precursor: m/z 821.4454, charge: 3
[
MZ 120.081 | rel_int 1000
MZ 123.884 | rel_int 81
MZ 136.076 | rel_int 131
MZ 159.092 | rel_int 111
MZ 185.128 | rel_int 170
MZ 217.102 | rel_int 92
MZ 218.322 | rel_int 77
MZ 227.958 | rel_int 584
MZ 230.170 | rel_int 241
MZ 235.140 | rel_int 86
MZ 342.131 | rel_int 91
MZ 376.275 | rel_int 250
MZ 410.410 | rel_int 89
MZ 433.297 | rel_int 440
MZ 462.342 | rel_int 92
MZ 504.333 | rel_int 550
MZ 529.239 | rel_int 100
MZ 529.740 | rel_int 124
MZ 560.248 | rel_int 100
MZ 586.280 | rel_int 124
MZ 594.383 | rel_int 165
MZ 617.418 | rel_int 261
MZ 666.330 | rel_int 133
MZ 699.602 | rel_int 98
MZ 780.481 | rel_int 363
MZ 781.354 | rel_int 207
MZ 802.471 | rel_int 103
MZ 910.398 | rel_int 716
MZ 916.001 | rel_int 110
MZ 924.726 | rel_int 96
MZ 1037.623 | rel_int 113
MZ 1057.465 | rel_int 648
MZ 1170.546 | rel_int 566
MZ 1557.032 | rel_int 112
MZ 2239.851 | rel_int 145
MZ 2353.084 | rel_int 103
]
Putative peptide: [+229.1629]-ASDYDEFLIAAGSLYLAGK[+229.1629] (confident, 99%)
Mods: a TMT 6/10/11-plex tag on the N-terminus and a TMT 6/10/11-plex tag on K19
Calculated mass: 2461.3146 Da
Intensity explained: 68%
Cleavages seen: 11 of 18
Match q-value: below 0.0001
Precursor neutral mass: 2461.314 Da
Residues whose order the peaks leave open: A1-Y4, I9-A11, G12-L14
Interpreted peaks:
* 120.081 = immonium F
* 136.076 = immonium Y
* 185.128 = internal IA
* 230.170 = cleaved tag
* 376.275 = y1
* 433.297 = y2
* 504.333 = y3
* 617.418 = y4
* 666.330 = b4
* 780.481 = y5
* 781.354 = b5
* 910.398 = b6
* 1037.623 = y8
* 1057.465 = b7
* 1170.546 = b8

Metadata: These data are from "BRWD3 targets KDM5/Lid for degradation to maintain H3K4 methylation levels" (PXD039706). The sample is from Drosophila melanogaster. The sample: material: embryos; time: 18-24 h after egg laying; extract: anti-HA immunoprecipitation; mixed conditions: BRWD3-HA IP and Oregon-R control IP, 3 replicates each. Protein cleavage by trypsin. How were the spectra acquired? On Orbitrap Fusion, using HCD.